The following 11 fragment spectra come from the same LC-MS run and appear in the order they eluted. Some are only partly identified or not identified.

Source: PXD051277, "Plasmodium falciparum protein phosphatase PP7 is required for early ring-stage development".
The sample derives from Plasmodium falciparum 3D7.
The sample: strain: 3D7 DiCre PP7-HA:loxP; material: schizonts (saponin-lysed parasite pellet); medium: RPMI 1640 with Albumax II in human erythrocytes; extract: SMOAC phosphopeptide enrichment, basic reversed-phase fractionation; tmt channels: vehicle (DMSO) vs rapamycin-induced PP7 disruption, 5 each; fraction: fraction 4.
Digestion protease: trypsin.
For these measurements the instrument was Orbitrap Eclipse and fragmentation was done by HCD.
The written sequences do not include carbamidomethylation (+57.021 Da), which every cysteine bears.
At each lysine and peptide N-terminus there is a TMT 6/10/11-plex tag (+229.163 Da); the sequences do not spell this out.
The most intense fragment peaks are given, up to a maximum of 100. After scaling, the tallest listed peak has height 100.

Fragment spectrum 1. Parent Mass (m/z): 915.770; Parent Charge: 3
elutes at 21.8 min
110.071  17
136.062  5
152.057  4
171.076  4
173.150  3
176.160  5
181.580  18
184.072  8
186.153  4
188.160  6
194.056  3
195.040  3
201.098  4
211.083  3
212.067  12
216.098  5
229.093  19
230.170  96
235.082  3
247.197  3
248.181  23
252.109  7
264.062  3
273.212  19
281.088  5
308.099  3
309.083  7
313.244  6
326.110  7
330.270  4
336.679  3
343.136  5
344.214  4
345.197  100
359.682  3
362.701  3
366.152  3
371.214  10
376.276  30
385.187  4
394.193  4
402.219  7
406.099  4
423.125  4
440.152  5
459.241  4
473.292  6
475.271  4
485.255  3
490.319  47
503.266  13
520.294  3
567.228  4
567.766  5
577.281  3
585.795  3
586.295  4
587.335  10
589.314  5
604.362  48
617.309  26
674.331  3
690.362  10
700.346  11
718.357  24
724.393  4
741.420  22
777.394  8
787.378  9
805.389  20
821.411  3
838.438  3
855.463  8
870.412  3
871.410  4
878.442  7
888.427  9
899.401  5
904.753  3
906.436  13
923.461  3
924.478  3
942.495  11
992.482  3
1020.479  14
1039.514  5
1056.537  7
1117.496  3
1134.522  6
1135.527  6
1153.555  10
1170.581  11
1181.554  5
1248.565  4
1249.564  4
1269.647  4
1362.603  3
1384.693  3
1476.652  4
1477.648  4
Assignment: N[+0.9840]GTNTSTNNNNNVNNSNHNNK (prob. 99%)
Modifications: deamidation on N1
Elemental formula: C101[13C]8H175N37[15N]2O44
Matched intensity: 76%
Precursor neutral mass: 2744.288 Da
Assignments: 110.071 [H immonium], 201.098 [int(NN-CO)], 216.098 [int(TN)], 229.093 [int(NN)], 230.170 [whole tag], 252.109 [int(NH)], 343.136 [int(NNN)], 345.197 [b1], 362.701 [y4-NH3^2], 366.152 [int(NHN)], 371.214 [y4^2], 376.276 [y1], 385.187 [b2-NH3], 402.219 [b2], 473.292 [y2-NH3], 475.271 [a3], 485.255 [b3-H2O], 490.319 [y2], 503.266 [b3], 577.281 [y8-NH3^2], 585.795 [y8^2], 586.295 [y8^2 iso1], 587.335 [y3-NH3], 589.314 [a4], 604.362 [y3], 617.309 [b4], 690.362 [a5], 700.346 [b5-H2O], 718.357 [b5], 724.393 [y4-NH3], 741.420 [y4], 777.394 [a6], 787.378 [b6-H2O], 805.389 [b6], 838.438 [y5-NH3], 855.463 [y5], 878.442 [a7], 888.427 [b7-H2O], 906.436 [b7], 924.478 [y6-H2O], 942.495 [y6], 992.482 [a8], 1020.479 [b8], 1039.514 [y7-NH3], 1056.537 [y7], 1117.496 [b9-NH3], 1134.522 [b9], 1135.527 [b9 iso1], 1153.555 [y8-NH3], 1170.581 [y8], 1248.565 [b10], 1249.564 [b10 iso1], 1269.647 [y9], 1362.603 [b11], 1476.652 [b12], 1477.648 [b12 iso1]

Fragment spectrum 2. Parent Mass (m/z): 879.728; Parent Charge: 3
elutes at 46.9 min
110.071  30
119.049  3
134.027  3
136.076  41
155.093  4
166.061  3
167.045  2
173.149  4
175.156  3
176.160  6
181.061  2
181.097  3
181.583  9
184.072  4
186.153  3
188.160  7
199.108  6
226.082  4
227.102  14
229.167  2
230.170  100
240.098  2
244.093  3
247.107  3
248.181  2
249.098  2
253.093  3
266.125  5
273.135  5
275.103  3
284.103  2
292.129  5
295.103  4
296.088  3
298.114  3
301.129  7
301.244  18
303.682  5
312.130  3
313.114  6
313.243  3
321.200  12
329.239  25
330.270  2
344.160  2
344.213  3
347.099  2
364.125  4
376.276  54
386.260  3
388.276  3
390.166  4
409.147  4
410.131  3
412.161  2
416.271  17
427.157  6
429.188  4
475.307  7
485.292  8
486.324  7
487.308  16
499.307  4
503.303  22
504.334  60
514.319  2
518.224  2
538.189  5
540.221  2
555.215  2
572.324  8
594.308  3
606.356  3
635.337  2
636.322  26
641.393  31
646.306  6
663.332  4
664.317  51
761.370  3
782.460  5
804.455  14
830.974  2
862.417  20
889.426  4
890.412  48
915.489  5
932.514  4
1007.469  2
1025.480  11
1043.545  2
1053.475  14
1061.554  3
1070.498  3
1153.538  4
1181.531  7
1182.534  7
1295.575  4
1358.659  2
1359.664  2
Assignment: VSSCPEY[+79.9663]QN[+0.9840]SNEQYHQK (prob. 35%) / VSSCPEY[+79.9663]Q[+0.9840]NSNEQYHQK (prob. 25%) / VSSCPEY[+79.9663]QNSN[+0.9840]EQYHQK (prob. 20%) / VSSCPEYQNS[+79.9663]NEQYHQK via the M+1 peak (prob. 5%) / something else (prob. 15%)
Precursor neutral mass: 2636.162 Da
Assignments, taking the likeliest candidate: 110.071 [H immonium], 136.076 [Y immonium], 199.108 [int(PE-CO)], 227.102 [int(PE)], 230.170 [whole tag], 244.093 [int(QN[+0.9840])], 266.125 [int(HQ)], 273.135 [int(YH-CO)], 292.129 [int(QY)], 301.129 [int(YH)], 301.244 [a1], 321.200 [y3^2], 329.239 [b1], 376.276 [y1], 388.276 [a2], 416.271 [b2], 429.188 [int(QYH)], 475.307 [a3], 485.292 [b3-H2O], 486.324 [y2-H2O], 487.308 [y2-NH3], 503.303 [b3], 504.334 [y2], 635.337 [a4], 641.393 [y3], 663.332 [b4], 804.455 [y4], 889.426 [b6], 915.489 [y5-NH3], 932.514 [y5], 1043.545 [y6-H2O], 1061.554 [y6]

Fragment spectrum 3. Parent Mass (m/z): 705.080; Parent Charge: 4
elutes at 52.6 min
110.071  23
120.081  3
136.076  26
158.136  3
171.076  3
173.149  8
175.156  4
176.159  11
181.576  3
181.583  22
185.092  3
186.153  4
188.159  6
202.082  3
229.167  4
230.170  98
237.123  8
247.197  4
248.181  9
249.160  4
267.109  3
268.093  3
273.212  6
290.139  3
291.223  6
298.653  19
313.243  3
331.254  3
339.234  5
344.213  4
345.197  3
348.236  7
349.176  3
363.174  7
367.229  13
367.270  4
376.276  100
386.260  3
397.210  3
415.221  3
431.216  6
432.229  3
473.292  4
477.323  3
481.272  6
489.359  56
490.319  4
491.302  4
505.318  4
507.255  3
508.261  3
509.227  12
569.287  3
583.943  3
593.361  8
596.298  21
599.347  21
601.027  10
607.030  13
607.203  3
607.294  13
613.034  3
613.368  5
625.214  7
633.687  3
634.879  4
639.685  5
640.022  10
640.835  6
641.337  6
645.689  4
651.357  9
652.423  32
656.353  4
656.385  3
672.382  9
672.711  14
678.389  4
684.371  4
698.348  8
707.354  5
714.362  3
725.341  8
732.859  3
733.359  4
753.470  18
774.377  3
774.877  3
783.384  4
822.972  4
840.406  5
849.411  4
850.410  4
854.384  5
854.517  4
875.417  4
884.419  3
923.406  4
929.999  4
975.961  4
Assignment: HNDEES[+79.9663]KDSTNS[+79.9663]TTYIK via the M+1 peak (prob. 65%) / HNDEES[+79.9663]KDS[+79.9663]TNSTTYIK via the M+1 peak (prob. 15%) / HNDEES[+79.9663]KDST[+79.9663]NSTTYIK via the M+1 peak (prob. 10%) / something else (prob. 10%)
These differ only in where the modification sits.
Precursor neutral mass: 2816.291 Da (M+1 peak)
Assignments, taking the likeliest candidate: 110.071 [H immonium], 136.076 [Y immonium], 230.170 [whole tag], 290.139 [b3-NH3^2], 298.653 [b3^2], 339.234 [a1], 363.174 [b4^2], 367.229 [b1], 376.276 [y1], 473.292 [int(KD)], 481.272 [b2], 489.359 [y2], 596.298 [b3], 640.835 [b7-H3PO4^2], 641.337 [b7-H3PO4^2 iso1], 652.423 [y3], 698.348 [b8-H3PO4^2], 725.341 [b4], 753.470 [y4], 849.411 [b11-H3PO4^2], 854.384 [b5], 854.517 [y5], 923.406 [b6-H3PO4]

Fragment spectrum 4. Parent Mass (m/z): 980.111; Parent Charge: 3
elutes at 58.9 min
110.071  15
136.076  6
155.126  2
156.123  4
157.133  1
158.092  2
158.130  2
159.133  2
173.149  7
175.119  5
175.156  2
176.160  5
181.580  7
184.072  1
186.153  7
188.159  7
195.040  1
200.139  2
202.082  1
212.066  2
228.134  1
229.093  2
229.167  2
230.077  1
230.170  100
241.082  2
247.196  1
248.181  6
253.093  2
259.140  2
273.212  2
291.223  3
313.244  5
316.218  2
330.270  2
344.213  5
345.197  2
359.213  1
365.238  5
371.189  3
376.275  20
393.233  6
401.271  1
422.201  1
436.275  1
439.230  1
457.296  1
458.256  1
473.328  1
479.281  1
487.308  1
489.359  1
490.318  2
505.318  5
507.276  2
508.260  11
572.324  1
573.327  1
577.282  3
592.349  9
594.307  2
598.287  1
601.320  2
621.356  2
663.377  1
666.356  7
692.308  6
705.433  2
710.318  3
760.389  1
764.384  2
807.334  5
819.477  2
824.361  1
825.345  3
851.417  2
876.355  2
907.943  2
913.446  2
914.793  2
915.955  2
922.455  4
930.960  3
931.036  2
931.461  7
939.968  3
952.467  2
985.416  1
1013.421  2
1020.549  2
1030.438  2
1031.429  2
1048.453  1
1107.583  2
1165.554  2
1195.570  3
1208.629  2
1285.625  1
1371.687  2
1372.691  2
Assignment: YDSDDS[+79.9663]HKY[+79.9663]TSSNNLSEK via the M+1 peak (prob. 55%) / YDS[+79.9663]DDS[+79.9663]HKYTSSNNLSEK via the M+1 peak (prob. 30%) / YDS[+79.9663]DDSHKY[+79.9663]TSSNNLSEK via the M+1 peak (prob. 10%)
These differ only in where the modification sits.
Precursor neutral mass: 2937.311 Da (M+1 peak)
Assignments, taking the likeliest candidate: 110.071 [H immonium], 136.076 [Y immonium], 230.170 [whole tag], 344.213 [y4-H2O^2], 365.238 [a1], 376.275 [y1], 393.233 [b1], 458.256 [y6-H2O^2], 487.308 [y2-H2O], 505.318 [y2], 508.260 [b2], 577.282 [b3-H2O], 592.349 [y3], 692.308 [b4-H2O], 705.433 [y4], 710.318 [b4], 807.334 [b5-H2O], 819.477 [y5], 825.345 [b5], 1020.549 [y7], 1031.429 [b7-H3PO4], 1107.583 [y8], 1208.629 [y9]

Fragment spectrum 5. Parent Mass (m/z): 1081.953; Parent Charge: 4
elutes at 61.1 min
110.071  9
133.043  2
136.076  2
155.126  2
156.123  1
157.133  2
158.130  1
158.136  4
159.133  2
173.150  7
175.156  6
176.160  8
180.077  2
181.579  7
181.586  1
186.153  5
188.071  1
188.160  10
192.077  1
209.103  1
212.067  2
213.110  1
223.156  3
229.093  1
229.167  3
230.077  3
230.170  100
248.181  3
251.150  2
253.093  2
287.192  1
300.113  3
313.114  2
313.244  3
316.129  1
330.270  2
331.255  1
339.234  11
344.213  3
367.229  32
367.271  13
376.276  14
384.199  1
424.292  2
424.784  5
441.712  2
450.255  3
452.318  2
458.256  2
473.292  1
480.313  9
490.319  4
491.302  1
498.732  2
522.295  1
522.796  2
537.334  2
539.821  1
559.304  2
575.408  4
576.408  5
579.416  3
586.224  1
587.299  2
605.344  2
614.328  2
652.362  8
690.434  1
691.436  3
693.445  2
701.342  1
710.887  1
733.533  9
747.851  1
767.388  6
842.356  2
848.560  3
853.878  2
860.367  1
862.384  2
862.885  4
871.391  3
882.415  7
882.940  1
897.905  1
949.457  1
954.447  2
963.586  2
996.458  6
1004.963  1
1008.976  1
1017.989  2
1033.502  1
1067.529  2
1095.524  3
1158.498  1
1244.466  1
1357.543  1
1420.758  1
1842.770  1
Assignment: HIGDDDNVCRT[+79.9663]NDAICS[+79.9663]NES[+79.9663]YNNNNDDKK (prob. 40%) / HIGDDDNVCRT[+79.9663]NDAICS[+79.9663]NESY[+79.9663]NNNNDDKK (prob. 25%) / HIGDDDNVCRT[+79.9663]NDAICSNES[+79.9663]Y[+79.9663]NNNNDDKK (prob. 25%)
These differ only in where the modification sits.
Precursor neutral mass: 4323.783 Da
Assignments, taking the likeliest candidate: 110.071 [H immonium], 133.043 [C(cam) immonium], 136.076 [Y immonium], 230.170 [whole tag], 339.234 [a1], 367.229 [b1], 367.271 [y2^2], 376.276 [y1], 384.199 [b5^2], 424.784 [y3^2], 441.712 [b6^2], 452.318 [a2], 473.292 [y4-H2O^2], 480.313 [b2], 498.732 [b7^2], 537.334 [b3], 652.362 [b4], 733.533 [y2], 747.851 [b11-H3PO4^2], 767.388 [b5], 848.560 [y3], 862.384 [b13-H3PO4^2], 882.415 [b6], 897.905 [b14-H3PO4^2], 954.447 [b15-H3PO4^2], 963.586 [y4], 996.458 [b7], 1067.529 [a8], 1095.524 [b8]

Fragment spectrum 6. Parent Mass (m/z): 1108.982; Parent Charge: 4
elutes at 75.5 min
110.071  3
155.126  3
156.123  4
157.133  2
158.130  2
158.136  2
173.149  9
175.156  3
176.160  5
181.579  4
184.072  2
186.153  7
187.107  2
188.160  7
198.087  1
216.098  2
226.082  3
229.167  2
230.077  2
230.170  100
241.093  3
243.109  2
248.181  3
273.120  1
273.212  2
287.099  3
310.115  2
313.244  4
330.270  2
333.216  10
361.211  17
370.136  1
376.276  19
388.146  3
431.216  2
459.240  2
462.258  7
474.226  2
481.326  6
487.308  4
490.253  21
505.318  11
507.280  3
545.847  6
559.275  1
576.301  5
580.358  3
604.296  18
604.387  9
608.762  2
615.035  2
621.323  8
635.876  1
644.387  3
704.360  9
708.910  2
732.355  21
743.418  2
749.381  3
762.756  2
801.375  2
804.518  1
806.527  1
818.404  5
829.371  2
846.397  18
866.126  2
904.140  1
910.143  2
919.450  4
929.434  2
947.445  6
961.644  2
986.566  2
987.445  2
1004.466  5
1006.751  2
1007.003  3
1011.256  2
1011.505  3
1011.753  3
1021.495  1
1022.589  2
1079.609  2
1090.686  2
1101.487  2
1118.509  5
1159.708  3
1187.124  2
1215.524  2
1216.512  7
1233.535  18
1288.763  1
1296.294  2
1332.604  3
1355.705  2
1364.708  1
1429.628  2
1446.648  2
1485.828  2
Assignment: MENQNTGNDVNS[+79.9663]GNS[+79.9663]ENAEKS[+79.9663]EQS[+79.9663]EKVEK (prob. 90%)
Modifications: phosphorylation on S12, phosphorylation on S15, phosphorylation on S21 and phosphorylation on S24
Elemental formula: C156[13C]16H286N44[15N]4O77P4S
Matched intensity: 73%
Precursor neutral mass: 4431.899 Da
Assignments: 198.087 [int(NT-H2O)], 216.098 [int(NT)], 230.077 [int(ND)], 230.170 [whole tag], 243.109 [int(NQ)], 273.120 [int(NTG)], 287.099 [int(GND)], 333.216 [a1], 361.211 [b1], 376.276 [y1], 388.146 [int(TGND)], 462.258 [a2], 481.326 [y4^2], 487.308 [y2-H2O], 490.253 [b2], 505.318 [y2], 545.847 [y5^2], 576.301 [a3], 580.358 [y6-H3PO4^2], 604.296 [b3], 604.387 [y3], 644.387 [y7-H3PO4^2], 704.360 [a4], 708.910 [y8-H3PO4^2], 732.355 [b4], 749.381 [y8-NH3^2], 818.404 [a5], 829.371 [b5-NH3], 846.397 [b5], 919.450 [a6], 929.434 [b6-H2O], 947.445 [b6], 961.644 [y4], 987.445 [b7-NH3], 1004.466 [b7], 1011.505 [y10-NH3^2], 1090.686 [y5], 1101.487 [b8-NH3], 1118.509 [b8], 1159.708 [y6-H3PO4], 1215.524 [b9-H2O], 1216.512 [b9-NH3], 1233.535 [b9], 1332.604 [b10], 1429.628 [b11-NH3], 1446.648 [b11]

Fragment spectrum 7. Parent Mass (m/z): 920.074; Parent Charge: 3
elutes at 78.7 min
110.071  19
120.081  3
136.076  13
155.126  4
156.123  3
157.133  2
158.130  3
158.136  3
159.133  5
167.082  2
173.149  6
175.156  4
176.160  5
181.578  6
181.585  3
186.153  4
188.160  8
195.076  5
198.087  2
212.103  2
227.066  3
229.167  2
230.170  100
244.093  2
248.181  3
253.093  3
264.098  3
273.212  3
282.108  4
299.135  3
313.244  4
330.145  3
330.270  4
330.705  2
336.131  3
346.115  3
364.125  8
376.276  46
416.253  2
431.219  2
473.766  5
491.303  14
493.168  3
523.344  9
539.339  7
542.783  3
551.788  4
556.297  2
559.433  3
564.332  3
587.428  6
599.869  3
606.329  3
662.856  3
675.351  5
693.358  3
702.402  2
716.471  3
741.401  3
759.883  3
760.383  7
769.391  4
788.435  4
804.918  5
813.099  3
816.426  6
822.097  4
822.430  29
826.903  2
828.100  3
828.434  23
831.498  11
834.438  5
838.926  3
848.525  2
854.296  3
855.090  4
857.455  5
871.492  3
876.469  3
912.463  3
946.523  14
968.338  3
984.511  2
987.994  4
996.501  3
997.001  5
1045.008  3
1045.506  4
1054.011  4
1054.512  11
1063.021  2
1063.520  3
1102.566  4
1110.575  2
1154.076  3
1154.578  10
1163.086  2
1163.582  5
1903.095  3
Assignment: KEDDY[+79.9663]SLCRS[+79.9663]IS[+79.9663]DDK (prob. 40%) / KEDDY[+79.9663]S[+79.9663]LCRS[+79.9663]ISDDK (prob. 25%) / KEDDY[+79.9663]S[+79.9663]LCRSIS[+79.9663]DDK (prob. 15%) / KEDDYS[+79.9663]LCRS[+79.9663]IS[+79.9663]DDK (prob. 15%)
These differ only in where the modification sits.
Precursor neutral mass: 2757.200 Da
Assignments, taking the likeliest candidate: 136.076 [Y immonium], 230.170 [whole tag], 376.276 [y1], 416.253 [b3^2], 473.766 [b4^2], 491.303 [y2], 559.433 [a1], 587.428 [b1], 606.329 [y3], 675.351 [y4-H3PO4], 716.471 [b2], 788.435 [y5-H3PO4], 831.498 [b3], 946.523 [b4]

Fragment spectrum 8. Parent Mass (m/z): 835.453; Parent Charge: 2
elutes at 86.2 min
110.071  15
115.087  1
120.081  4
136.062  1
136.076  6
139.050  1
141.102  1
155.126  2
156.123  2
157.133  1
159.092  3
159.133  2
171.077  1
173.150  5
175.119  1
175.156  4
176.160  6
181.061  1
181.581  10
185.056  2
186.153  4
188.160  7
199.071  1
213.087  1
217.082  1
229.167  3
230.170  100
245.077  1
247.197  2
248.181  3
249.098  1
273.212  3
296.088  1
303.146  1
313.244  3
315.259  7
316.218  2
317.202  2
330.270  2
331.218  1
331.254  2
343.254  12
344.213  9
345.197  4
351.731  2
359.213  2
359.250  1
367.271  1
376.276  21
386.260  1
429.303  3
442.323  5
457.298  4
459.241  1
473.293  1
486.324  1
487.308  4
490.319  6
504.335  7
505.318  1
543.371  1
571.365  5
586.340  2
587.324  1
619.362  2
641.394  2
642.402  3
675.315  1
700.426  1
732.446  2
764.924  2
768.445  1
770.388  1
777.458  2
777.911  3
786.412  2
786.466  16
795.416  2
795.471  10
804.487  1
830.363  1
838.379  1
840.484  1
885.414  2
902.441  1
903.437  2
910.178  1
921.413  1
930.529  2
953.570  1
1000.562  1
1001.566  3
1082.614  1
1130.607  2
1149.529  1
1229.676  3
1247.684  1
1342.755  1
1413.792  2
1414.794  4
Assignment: IVEAGS[+79.9663]ALENK via the M+1 peak (prob. 99%)
Modifications: phosphorylation on S6
Elemental formula: C64[13C]8H124N15[15N]2O25P
Matched intensity: 43%
Precursor neutral mass: 1668.891 Da (M+1 peak)
Assignments: 230.170 [whole tag], 315.259 [a1], 343.254 [b1], 359.250 [y1-NH3], 376.276 [y1], 442.323 [b2], 473.293 [y2-NH3], 490.319 [y2], 543.371 [a3], 571.365 [b3], 619.362 [y3], 642.402 [b4], 732.446 [y4], 768.445 [b6-H3PO4], 1000.562 [y8-H3PO4], 1001.566 [y8-H3PO4 iso1]

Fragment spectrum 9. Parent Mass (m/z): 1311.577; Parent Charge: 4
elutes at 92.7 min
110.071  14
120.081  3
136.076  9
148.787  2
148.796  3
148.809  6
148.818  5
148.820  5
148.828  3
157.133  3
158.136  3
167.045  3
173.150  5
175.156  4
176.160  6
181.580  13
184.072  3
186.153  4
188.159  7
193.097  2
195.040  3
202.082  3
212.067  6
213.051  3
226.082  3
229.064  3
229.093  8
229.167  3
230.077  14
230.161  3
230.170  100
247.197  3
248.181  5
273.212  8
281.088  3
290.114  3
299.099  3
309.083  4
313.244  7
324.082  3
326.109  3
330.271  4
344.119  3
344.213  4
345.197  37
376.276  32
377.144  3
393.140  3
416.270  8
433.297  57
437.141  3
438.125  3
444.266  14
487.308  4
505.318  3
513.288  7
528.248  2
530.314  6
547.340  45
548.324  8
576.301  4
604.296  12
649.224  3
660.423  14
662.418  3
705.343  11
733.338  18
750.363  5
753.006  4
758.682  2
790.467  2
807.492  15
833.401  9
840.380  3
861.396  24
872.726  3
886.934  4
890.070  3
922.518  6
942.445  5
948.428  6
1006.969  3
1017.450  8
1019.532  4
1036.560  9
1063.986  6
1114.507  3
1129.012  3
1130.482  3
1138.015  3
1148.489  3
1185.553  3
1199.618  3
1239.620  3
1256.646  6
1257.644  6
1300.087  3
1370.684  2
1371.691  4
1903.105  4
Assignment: DVCEQSS[+79.9663]MHEKEENELNDNNVNDENNNMNGYNDFINGK via the M+2 peak (prob. 65%) / DVCEQSS[+79.9663]MHEKEENELNDNNVNDENNNMN[+0.9840]GYNDFINGK via the M+1 peak (prob. 5%) / something else (prob. 30%)
Either deamidation, or the instrument picked a heavier isotope.
Precursor neutral mass: 5242.279 Da (M+2 peak)
Assignments, taking the likeliest candidate: 110.071 [H immonium], 120.081 [F immonium], 136.076 [Y immonium], 202.082 [int(ND-CO)], 229.093 [int(NN)], 230.077 [int(ND)], 230.170 [whole tag], 344.119 [int(NDN)], 345.197 [b1], 376.276 [y1], 377.144 [int(NDF)], 393.140 [int(YND)], 416.270 [a2], 433.297 [y2], 444.266 [b2], 487.308 [int(EK)], 530.314 [y3-NH3], 547.340 [y3], 576.301 [a3], 604.296 [b3], 660.423 [y4], 705.343 [a4], 733.338 [b4], 790.467 [y5-NH3], 807.492 [y5], 833.401 [a5], 861.396 [b5], 922.518 [y6], 948.428 [b6], 1017.450 [b7-H3PO4], 1019.532 [y7-NH3], 1036.560 [y7], 1148.489 [b8-H3PO4], 1199.618 [y8], 1239.620 [y9-NH3], 1256.646 [y9], 1257.644 [y9 iso1], 1370.684 [y10], 1371.691 [y10 iso1]

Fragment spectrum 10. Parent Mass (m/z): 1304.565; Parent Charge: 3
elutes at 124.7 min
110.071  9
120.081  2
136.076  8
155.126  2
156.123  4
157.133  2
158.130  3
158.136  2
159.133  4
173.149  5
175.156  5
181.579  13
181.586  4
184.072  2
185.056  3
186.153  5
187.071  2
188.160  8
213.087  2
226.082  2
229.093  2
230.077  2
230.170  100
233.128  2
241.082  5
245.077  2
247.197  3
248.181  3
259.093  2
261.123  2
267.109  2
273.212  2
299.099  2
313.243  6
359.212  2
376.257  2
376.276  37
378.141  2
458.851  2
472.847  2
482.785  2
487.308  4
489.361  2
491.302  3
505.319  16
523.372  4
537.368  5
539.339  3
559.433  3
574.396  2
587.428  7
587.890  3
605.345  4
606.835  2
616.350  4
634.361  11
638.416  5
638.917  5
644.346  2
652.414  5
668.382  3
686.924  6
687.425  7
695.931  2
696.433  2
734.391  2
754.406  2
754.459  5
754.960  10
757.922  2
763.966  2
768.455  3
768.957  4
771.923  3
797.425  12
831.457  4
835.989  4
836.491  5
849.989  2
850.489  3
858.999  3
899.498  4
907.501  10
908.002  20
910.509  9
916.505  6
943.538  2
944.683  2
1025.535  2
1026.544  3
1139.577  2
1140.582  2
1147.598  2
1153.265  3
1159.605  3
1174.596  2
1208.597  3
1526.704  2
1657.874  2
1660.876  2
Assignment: KKETES[+79.9663]YYDVS[+79.9663]S[+79.9663]M[+15.9949]NS[+79.9663]NDLYEEK (prob. 95%)
Modifications: phosphorylation on S6, phosphorylation on S11, phosphorylation on S12, oxidation on M13 and phosphorylation on S15
Elemental formula: C145[13C]16H255N31[15N]4O66P4S
Matched intensity: 56%
Precursor neutral mass: 3910.673 Da
Assignments: 136.076 [Y immonium], 230.170 [whole tag], 376.276 [y1], 472.847 [b2^2], 487.308 [y2-H2O], 505.319 [y2], 537.368 [b3^2], 559.433 [a1], 587.428 [b1], 587.890 [b4^2], 616.350 [y3-H2O], 634.361 [y3], 652.414 [b5^2], 686.924 [b6-H3PO4^2], 687.425 [b6-H3PO4^2 iso1], 768.455 [b7-H3PO4^2], 768.957 [b7-H3PO4^2 iso1], 797.425 [y4], 849.989 [b8-H3PO4^2], 850.489 [b8-H3PO4^2 iso1], 907.501 [b9-H3PO4^2], 908.002 [b9-H3PO4^2 iso1], 910.509 [y5], 944.683 [b2], 1025.535 [y6], 1139.577 [y7], 1140.582 [y7 iso1], 1208.597 [y8-H3PO4]

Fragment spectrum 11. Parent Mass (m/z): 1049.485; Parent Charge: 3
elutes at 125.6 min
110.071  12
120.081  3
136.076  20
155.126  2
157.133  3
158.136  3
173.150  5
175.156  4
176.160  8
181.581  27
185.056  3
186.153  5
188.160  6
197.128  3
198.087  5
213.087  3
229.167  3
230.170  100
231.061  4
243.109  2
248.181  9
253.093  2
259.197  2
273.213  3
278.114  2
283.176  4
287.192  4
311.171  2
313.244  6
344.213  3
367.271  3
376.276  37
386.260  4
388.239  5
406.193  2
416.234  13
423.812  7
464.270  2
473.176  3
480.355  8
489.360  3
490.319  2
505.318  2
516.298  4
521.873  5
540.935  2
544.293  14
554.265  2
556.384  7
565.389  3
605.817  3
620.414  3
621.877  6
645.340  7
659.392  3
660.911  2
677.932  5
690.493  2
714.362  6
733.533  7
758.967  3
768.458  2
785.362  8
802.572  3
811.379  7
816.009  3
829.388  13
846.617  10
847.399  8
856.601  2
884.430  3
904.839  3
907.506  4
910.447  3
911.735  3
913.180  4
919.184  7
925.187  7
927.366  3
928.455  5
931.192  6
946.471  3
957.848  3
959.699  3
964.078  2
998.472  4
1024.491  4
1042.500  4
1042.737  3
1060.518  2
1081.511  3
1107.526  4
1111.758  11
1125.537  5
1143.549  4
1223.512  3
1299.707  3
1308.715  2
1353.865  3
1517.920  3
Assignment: GEQTS[+79.9663]DVNTLY[+79.9663]NQS[+79.9663]T[+79.9663]ILKK (prob. 45%) / GEQTS[+79.9663]DVNT[+79.9663]LY[+79.9663]NQST[+79.9663]ILKK (prob. 35%) / GEQTSDVNT[+79.9663]LY[+79.9663]NQS[+79.9663]T[+79.9663]ILKK (prob. 10%) / GEQTS[+79.9663]DVNT[+79.9663]LYNQS[+79.9663]T[+79.9663]ILKK (prob. 5%)
These differ only in where the modification sits.
Precursor neutral mass: 3145.433 Da
Assignments, taking the likeliest candidate: 136.076 [Y immonium], 230.170 [whole tag], 259.197 [a1], 287.192 [b1], 367.271 [y2^2], 376.276 [y1], 388.239 [a2], 416.234 [b2], 423.812 [y3^2], 480.355 [y4^2], 516.298 [a3], 521.873 [y5-H3PO4^2], 544.293 [b3], 645.340 [b4], 714.362 [b5-H3PO4], 733.533 [y2], 829.388 [b6-H3PO4], 846.617 [y3], 927.366 [b6], 928.455 [b7-H3PO4], 959.699 [y4], 1042.500 [b8-H3PO4], 1042.737 [y5-H3PO4], 1143.549 [b9-H3PO4], 1223.512 [b9-H2O]